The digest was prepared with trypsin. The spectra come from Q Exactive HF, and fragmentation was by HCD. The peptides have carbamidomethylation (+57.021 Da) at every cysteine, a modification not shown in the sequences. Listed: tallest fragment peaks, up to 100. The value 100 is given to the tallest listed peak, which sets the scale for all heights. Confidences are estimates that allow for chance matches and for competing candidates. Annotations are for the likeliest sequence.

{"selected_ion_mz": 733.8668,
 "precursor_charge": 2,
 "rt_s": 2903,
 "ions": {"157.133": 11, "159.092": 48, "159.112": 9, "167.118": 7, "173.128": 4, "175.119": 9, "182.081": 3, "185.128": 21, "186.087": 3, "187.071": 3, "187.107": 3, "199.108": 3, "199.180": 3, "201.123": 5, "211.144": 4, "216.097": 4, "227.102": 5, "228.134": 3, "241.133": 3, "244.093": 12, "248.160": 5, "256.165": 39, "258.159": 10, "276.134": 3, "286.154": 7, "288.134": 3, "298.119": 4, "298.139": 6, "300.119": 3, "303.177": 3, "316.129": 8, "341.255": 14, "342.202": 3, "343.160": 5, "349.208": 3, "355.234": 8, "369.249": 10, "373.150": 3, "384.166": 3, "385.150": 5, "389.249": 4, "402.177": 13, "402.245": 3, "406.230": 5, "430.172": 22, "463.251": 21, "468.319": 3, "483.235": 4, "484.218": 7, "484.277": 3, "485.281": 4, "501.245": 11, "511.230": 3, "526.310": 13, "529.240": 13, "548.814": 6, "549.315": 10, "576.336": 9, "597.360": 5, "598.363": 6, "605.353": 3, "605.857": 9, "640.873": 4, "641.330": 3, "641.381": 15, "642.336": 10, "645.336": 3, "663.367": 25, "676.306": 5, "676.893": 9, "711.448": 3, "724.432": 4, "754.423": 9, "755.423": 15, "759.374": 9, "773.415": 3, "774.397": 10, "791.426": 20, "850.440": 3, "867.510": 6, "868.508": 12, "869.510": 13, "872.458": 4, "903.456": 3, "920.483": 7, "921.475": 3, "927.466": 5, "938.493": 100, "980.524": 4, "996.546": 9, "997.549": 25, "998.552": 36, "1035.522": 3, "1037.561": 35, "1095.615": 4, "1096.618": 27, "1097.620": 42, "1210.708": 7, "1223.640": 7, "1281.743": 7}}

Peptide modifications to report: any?
No, none.

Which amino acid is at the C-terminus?
The residue is lysine (K).

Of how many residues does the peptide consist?
Length: 14 residues.

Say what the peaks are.
* 248.160 = y_2
* 349.208 = y_3
* 406.230 = y_4
* 463.251 = y_5
* 576.336 = y_6
* 663.367 = y_7
* 791.426 = y_8
* 938.493 = y_9
* 1037.561 = y_10
* 1223.640 = y_11
* 244.093 = b_3
* 430.172 = b_4
* 529.240 = b_5
* 676.306 = b_6
* 773.415 = y_8-H2O
* 774.397 = y_8-NH3
* 920.483 = y_9-H2O
* 921.475 = y_9-NH3
* 511.230 = b_5-H2O
* 216.097 = a_3
* 402.177 = a_4
* 501.245 = a_5
* 228.134 = internal IGG
* 373.150 = internal GEW
* 159.092 = W immonium

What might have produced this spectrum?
{"GGEWVFQSIGGTTK": "confident"}

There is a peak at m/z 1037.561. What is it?
The annotation at m/z 1037.561 is y_10, which stands for the last 10 residues (VFQSIGGTTK), charge 1+.

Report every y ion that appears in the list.
y2, y3, y4, y5, y6, y7, y8, y9, y10 and y11.